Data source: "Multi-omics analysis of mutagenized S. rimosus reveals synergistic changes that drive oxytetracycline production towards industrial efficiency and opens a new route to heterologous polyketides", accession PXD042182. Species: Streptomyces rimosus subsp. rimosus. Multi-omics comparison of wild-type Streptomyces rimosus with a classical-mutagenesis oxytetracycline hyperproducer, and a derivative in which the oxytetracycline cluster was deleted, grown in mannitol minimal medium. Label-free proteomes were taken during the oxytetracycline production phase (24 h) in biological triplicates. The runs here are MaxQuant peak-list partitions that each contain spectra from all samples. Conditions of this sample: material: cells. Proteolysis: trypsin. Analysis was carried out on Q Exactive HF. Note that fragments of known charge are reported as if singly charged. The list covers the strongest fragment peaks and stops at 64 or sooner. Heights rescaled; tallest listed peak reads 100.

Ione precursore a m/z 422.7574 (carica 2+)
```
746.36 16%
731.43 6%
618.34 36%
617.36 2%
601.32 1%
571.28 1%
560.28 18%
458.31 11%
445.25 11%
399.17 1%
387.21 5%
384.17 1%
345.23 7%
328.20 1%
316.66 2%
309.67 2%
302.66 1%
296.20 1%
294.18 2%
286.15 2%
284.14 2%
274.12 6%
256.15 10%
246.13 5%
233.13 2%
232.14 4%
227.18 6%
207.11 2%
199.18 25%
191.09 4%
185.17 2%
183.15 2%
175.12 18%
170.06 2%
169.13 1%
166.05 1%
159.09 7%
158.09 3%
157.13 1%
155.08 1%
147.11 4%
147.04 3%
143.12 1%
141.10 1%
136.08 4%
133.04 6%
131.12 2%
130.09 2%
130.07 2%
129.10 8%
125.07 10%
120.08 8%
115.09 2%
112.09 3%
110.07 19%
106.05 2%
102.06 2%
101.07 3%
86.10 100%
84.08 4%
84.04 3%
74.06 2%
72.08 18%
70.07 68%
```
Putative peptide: LLC(+57.02)LLGR (confidence 99%)
Theoretical neutral mass: 843.5000 Da
Precursor error: +0.2 ppm
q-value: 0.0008
Source protein: Mycothiol-dependent maleylpyruvate isomerase metal-binding domain-containing protein (SRIMR7_05330, A0ABY3YUE0)
Residues: 199-205
Observed mass: 843.500 Da
Residues whose order the peaks leave open: none
Peak assignments:
  86.10 imm(L/I)
  112.09 imm(R-NH3)
  133.04 imm(C(cam))
  158.09 y1-NH3
  175.12 y1
  199.18 a2
  227.18 b2
  232.14 y2
  246.13 internal LC(+57.02)-CO
  274.12 internal LC(+57.02)
  309.67 y5^2
  328.20 y3-NH3
  345.23 y3
  387.21 b3
  458.31 y4
  601.32 y5-NH3
  618.34 y5
  731.43 y6